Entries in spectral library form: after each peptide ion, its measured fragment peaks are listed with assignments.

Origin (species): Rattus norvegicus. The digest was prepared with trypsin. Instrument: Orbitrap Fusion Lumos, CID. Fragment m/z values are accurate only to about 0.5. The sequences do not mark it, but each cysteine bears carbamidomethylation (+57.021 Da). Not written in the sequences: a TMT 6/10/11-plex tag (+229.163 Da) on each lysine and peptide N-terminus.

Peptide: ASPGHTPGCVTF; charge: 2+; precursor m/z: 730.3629
```text
1304.78 [2%]
1302.52 [2%]
1159.48 [2%]
1131.64 [2%]
1072.45 [6%] (y10)
957.38 [2%] (y9-H2O)
929.44 [3%]
918.51 [2%]
825.14 [2%]
824.20 [11%]
781.35 [23%] (y7)
780.40 [80%] (b6)
779.59 [4%]
762.52 [4%] (b6-H2O)
752.43 [6%] (a6)
736.35 [18%]
721.37 [100%] (p-H2O^2+)
713.36 [4%]
712.37 [11%]
708.44 [8%]
699.47 [2%]
698.44 [4%]
697.35 [2%]
686.53 [2%]
681.28 [4%] (y6 iso1)
680.28 [82%] (y6)
679.35 [25%] (b5)
675.79 [2%]
662.23 [3%] (y6-H2O)
656.86 [3%]
651.30 [2%] (a5)
647.85 [24%] (b11^2+)
638.82 [44%] (b11-H2O^2+)
636.48 [2%]
635.45 [4%]
633.69 [4%]
629.83 [7%]
625.86 [4%]
620.11 [2%]
616.62 [3%]
598.36 [2%]
597.34 [41%] (b10^2+)
588.30 [10%] (b10-H2O^2+)
583.36 [13%] (y5)
574.25 [4%]
551.81 [16%]
549.84 [2%]
547.79 [20%] (b9^2+)
542.48 [6%]
538.89 [3%]
533.75 [3%]
525.96 [2%]
524.84 [2%]
515.22 [6%]
502.34 [4%]
497.19 [4%]
493.20 [2%]
414.15 [5%]
388.29 [5%] (b2)
386.16 [2%]
323.16 [2%]
315.13 [3%]
301.16 [2%] (b1)
230.28 [2%]
```
Assignment confidence: 99%

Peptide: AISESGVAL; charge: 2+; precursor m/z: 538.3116
```text
944.53 [3%] (b8)
938.42 [8%]
937.42 [2%]
920.35 [1%]
874.39 [2%] (b7 iso1)
873.46 [43%] (b7)
871.52 [2%]
800.50 [1%]
799.58 [1%]
774.45 [3%] (b6)
770.36 [9%]
700.19 [1%]
662.27 [1%]
644.28 [1%]
630.34 [2%] (b4)
532.29 [2%]
531.08 [1%]
529.33 [46%] (p-H2O^2+)
528.42 [1%]
526.41 [1%]
524.33 [14%]
523.54 [2%]
522.05 [2%]
521.10 [7%]
520.16 [17%]
519.21 [1%]
517.53 [2%]
516.28 [9%]
515.53 [4%]
511.40 [1%]
510.15 [1%]
508.15 [1%]
507.07 [1%]
505.19 [10%]
502.77 [3%]
501.73 [2%]
500.23 [1%]
494.06 [2%]
488.52 [1%]
474.07 [2%]
472.75 [100%]
472.15 [1%]
455.41 [2%]
446.24 [3%] (y5)
437.25 [29%]
435.92 [4%]
434.21 [2%]
428.24 [2%] (y5-H2O)
414.27 [3%] (b2)
376.20 [1%]
306.20 [6%]
283.01 [2%]
281.07 [1%]
203.16 [10%] (y2)
```
Assignment confidence: 99%

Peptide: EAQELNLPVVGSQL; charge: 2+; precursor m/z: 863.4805
```text
1466.96 [6%] (b12)
1322.73 [31%] (b10)
1224.57 [5%] (b9 iso1)
1223.65 [48%] (b9)
1068.13 [6%]
1039.53 [6%] (y10)
1028.53 [10%] (b7 iso1)
1027.57 [100%] (b7)
1025.40 [5%]
1020.29 [9%]
1014.83 [4%]
1014.04 [4%]
1003.10 [7%]
998.61 [6%]
993.51 [6%]
961.17 [4%]
951.84 [11%]
949.31 [7%]
936.42 [6%]
926.56 [10%] (y9)
914.57 [19%] (b6)
905.43 [4%]
855.09 [5%]
854.35 [20%] (p-H2O^2+)
851.45 [6%]
847.20 [4%]
846.08 [14%]
845.37 [59%]
844.59 [5%]
843.41 [11%]
842.11 [4%]
841.17 [12%]
836.30 [5%]
834.77 [8%]
832.19 [10%]
828.35 [7%]
827.71 [10%]
822.25 [6%]
820.39 [14%]
818.09 [7%]
813.27 [6%]
812.50 [19%] (y8)
810.38 [5%]
805.89 [7%]
804.13 [6%]
801.43 [4%] (b5 iso1)
800.46 [16%] (b5)
799.53 [7%]
790.14 [5%]
789.06 [5%]
780.93 [4%]
763.32 [7%]
762.34 [7%]
733.85 [10%]
720.05 [9%]
706.31 [6%]
699.42 [73%] (y7)
690.40 [5%]
687.30 [10%] (b4)
684.70 [7%]
681.27 [5%]
661.81 [13%]
568.23 [7%]
503.22 [18%] (y5)
```
Assignment confidence: 99%